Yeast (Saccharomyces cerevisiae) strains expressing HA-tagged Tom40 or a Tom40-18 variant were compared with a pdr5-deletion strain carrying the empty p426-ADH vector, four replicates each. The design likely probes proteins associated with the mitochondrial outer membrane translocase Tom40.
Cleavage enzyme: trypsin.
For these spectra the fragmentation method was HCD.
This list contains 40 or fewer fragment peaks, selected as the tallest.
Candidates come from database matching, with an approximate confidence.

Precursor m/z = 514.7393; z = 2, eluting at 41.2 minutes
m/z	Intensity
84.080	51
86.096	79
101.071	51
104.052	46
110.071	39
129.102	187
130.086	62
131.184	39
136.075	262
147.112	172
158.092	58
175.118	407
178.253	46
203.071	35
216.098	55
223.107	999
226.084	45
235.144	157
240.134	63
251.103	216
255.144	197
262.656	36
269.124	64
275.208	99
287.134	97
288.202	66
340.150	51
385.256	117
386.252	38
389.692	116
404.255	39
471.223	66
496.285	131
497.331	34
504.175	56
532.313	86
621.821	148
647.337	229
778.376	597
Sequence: SYMDQEKK (confident)
Modified residues: none | Formula: C43H69N11O16S | Calculated mass: 1027.4644 Da | Precursor error: -0.4 ppm | Explained intensity: 62% | Cleavages seen: 6 of 7 | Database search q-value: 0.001 | Order not fixed by the main ion series: Q5-E6
Annotation:
ion	m/z
y1	147.11
y2	275.21
y4	532.31
y5	647.34
y6	778.38
y6^2	389.69
y7^2	471.22
b2	251.10
y1-H2O	129.10
y1-NH3	130.09
a2	223.11
MDQE internal	504.18
K-NH3 immonium	84.08
Q immonium	101.07
M immonium	104.05
Y immonium	136.08